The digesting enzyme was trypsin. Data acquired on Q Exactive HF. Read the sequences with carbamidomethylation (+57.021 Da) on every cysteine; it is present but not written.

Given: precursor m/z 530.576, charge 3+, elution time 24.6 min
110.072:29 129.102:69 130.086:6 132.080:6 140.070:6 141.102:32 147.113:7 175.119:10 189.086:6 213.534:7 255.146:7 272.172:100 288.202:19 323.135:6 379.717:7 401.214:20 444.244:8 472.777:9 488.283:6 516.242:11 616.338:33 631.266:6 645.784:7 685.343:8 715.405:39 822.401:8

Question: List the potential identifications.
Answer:
1) LWNDRHHDDEPR (prob. 0.99)

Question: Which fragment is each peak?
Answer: 110.072 = immonium H | 175.119 = y_1 | 255.146 = y_2-NH3 | 272.172 = y_2 | 401.214 = y_3 | 516.242 = y_4 | 631.266 = y_5 | 645.784 = y_10 2+ | 685.343 = b_5 | 822.401 = b_6

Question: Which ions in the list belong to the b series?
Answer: b5 and b6.